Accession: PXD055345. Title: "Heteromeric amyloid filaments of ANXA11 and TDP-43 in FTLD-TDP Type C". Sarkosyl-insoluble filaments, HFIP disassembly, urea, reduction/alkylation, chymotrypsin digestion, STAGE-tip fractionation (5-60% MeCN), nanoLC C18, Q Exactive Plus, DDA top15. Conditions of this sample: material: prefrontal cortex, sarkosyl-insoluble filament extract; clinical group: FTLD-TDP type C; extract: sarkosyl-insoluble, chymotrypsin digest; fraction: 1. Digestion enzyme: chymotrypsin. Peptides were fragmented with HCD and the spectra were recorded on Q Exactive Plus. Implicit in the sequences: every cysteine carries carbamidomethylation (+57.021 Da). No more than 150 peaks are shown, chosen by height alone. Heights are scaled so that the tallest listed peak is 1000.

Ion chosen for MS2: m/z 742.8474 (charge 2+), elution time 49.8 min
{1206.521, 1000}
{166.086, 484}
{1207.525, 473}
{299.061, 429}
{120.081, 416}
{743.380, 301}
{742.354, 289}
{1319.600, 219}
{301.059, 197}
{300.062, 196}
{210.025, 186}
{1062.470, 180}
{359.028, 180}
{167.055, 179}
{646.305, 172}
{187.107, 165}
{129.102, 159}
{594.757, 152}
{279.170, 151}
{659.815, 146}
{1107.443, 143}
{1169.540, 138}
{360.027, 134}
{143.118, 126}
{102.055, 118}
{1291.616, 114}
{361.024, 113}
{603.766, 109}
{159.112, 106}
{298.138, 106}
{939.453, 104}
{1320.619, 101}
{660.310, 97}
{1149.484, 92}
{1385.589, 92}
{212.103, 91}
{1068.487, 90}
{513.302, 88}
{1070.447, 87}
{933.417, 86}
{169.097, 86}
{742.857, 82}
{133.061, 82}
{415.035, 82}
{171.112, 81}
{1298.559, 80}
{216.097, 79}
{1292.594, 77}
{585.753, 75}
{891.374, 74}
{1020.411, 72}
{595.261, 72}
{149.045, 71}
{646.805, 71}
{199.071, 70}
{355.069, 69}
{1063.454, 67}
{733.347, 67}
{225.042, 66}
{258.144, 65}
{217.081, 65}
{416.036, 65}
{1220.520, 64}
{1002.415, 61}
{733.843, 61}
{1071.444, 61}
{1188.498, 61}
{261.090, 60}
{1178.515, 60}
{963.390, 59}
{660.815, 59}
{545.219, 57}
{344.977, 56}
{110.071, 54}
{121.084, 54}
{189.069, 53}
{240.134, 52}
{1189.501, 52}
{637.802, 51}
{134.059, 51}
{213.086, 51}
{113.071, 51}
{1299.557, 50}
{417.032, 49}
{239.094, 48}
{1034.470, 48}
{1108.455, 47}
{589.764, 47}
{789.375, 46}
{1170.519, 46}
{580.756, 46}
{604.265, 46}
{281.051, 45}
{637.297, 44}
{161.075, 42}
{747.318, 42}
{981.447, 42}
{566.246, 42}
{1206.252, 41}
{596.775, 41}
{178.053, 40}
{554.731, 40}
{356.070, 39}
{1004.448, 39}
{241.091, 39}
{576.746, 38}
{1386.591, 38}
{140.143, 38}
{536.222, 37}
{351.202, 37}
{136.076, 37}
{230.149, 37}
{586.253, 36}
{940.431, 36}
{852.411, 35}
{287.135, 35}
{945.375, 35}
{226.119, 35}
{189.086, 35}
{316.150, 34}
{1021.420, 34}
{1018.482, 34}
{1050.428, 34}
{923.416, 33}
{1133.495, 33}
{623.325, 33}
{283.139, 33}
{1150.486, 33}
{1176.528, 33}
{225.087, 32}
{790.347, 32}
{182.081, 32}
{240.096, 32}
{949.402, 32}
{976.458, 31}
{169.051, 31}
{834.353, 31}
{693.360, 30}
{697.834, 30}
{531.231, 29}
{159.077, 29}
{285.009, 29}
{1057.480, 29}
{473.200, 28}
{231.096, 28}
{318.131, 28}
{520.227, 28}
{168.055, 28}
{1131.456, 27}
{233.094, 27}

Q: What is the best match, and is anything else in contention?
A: VSETESRGSESGIF
Match probability: 0.99
Also possible: none found

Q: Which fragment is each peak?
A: 1206.521 [b12+], 166.086 [y1+], 1207.525 [b12+ 13C], 120.081 [imm(F)], 1319.600 [b13+], 1062.470 [b10+], 187.107 [b2+], 594.757 [b12-H2O++], 279.170 [y2+], 1169.540 [y11+], 102.055 [imm(E)], 1291.616 [a13+], 603.766 [b12++], 159.112 [a2+], 298.138 [b3-H2O+], 939.453 [y9+], 1149.484 [b11+], 1068.487 [y10+], 933.417 [b9+], 169.097 [b2-H2O+], 595.261 [b12-H2O++ 13C], 258.144 [int SGI], 1188.498 [b12-H2O+], 121.084 [imm(F) 13C], 240.134 [int SGI-H2O], 1189.501 [b12-H2O+ 13C], 1034.470 [a10+], 789.375 [b7+], 604.265 [b12++ 13C], 566.246 [b11-H2O++], 852.411 [y8+], 316.150 [b3+], 1150.486 [b11+ 13C], 318.131 [int SET]

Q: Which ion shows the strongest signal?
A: That's b12+ at m/z 1206.521, in other words the first 12 residues (VSETESRGSESG), charge 1+.

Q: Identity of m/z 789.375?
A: Ion b7+ is the peak at m/z 789.375: the first 7 residues (VSETESR), charge 1+.

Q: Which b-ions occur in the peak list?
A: b2, b3, b7, b9, b10, b11, b12 and b13.

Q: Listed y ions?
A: y1, y2, y8, y9, y10 and y11.